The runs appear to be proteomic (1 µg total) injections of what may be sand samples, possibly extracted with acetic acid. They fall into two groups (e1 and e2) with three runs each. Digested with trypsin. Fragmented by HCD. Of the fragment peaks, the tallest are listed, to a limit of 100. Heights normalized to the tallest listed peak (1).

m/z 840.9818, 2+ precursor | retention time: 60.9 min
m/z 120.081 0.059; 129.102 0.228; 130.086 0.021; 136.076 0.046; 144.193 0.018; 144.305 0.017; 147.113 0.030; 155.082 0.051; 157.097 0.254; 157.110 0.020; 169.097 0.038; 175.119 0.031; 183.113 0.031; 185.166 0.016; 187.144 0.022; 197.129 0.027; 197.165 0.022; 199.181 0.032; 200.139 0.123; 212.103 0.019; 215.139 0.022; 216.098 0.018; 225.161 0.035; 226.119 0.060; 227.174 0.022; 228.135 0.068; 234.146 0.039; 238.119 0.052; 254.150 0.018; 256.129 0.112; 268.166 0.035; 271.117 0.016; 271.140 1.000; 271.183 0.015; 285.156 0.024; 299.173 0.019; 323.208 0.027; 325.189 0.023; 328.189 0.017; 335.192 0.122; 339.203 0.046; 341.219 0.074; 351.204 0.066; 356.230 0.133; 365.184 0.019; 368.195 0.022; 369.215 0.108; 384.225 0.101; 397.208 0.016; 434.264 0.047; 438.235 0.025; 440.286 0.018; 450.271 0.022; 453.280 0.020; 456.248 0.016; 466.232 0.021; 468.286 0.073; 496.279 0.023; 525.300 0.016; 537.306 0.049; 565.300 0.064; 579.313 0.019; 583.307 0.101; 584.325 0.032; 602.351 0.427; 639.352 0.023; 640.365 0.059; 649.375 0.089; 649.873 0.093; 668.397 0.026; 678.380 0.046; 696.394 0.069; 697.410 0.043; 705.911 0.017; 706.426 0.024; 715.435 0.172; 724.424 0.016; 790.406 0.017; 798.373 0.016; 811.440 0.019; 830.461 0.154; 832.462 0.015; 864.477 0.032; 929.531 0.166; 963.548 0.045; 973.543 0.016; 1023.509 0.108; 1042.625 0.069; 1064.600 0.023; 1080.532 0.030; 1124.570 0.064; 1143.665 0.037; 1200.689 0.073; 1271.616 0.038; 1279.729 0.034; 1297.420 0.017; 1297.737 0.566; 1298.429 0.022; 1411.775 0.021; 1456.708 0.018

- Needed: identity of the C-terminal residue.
  Lysine, symbol K.

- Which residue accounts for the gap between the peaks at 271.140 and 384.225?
  With a residue mass of 113.084, leucine or isoleucine (L/I) matches the gap of 113.085.

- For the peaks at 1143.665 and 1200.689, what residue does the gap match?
  The observed gap, 57.024, agrees with the residue mass of glycine (G), 57.021.

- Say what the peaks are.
  y1 +K = 147.113 | y2 +S = 234.146 | y3 +T = 335.192 | y4 +V = 434.264 | y6 +PA = 602.351 | y7 +L = 715.435 | y8 +D = 830.461 | y9 +V = 929.531 | y10 +I = 1042.625 | y11 +T = 1143.665 | y12 +G = 1200.689 | y13 +P = 1297.737 | y13++ = 649.375 | y14++ +L = 705.911 | b2 +GV = 157.097 | b3 +N = 271.140 | b4 +L = 384.225 | b7 +PGT = 639.352 | y1-NH3 = 130.086 | y13-H2O = 1279.729 | y13-H2O++ = 640.365 | y14-NH3++ = 697.410 | a2 = 129.102 | a4 = 356.230 | prec-NH3++ = 832.462 | int. PG = 155.082 | int. PA = 169.097 | int. TI-CO = 187.144 | int. TI-H2O = 197.129 | int. NL-CO = 200.139 | int. TI = 215.139 | int. NL = 228.135 | int. PGT-H2O = 238.119 | int. PGT = 256.129 | int. LPG = 268.166 | int. NLP = 325.189 | int. IVD = 328.189 | int. LPGT = 369.215 | int. DLPA = 397.208 | int. PAVTS = 456.248 | int. PGTIV = 468.286 | int. PGTIVD = 583.307 | y13++ isotope = 649.873

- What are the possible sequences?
  GVNLPGTIVDLPAVTSK [0.99]